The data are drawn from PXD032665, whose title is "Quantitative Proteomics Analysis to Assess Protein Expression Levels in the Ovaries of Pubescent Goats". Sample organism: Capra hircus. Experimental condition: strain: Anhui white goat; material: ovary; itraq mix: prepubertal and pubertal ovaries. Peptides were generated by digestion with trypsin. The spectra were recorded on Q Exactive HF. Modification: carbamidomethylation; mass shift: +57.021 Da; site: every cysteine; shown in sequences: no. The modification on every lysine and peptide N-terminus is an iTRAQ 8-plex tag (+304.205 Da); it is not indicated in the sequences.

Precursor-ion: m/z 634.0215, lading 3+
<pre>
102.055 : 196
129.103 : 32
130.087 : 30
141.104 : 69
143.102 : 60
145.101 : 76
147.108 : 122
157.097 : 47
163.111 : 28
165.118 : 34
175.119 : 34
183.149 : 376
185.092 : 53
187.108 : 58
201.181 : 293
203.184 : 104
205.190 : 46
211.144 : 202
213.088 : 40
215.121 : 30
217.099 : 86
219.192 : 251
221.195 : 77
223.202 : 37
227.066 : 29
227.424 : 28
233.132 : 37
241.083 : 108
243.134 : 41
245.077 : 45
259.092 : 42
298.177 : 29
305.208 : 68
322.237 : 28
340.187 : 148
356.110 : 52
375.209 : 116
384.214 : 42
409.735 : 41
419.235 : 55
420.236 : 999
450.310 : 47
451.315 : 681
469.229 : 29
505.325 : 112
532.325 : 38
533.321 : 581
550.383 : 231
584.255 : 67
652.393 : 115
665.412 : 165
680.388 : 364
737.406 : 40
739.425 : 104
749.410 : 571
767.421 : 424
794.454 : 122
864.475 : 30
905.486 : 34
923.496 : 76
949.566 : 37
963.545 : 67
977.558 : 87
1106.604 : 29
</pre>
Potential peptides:
1) DIFSPLEEDVK: very strong
PTMs: only the fixed ones
Calculated monoisotopic mass: 1899.0451 Da
Intensity explained: 74%
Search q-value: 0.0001
Order taken from the database: none
Matched peaks:
y1: 451.315
y2: 550.383
y3: 665.412
y4: 794.454
y5: 923.496
b1: 420.236
b2: 533.321
b3: 680.388
b4: 767.421
b5: 864.475
b6: 977.558
b7: 1106.604
y5-H2O: 905.486
b4-H2O: 749.410
a2: 505.325
a3: 652.393
a4: 739.425
a6: 949.566
int. SP-CO: 157.097
int. PL-CO: 183.149
int. SP: 185.092
int. PL: 211.144
int. ED-H2O: 227.066
int. EE-H2O: 241.083
int. LE: 243.134
int. ED: 245.077
int. EE: 259.092
int. SPL: 298.177
int. PLE: 340.187
int. PLEE: 469.229
int. PLEED: 584.255
imm E: 102.055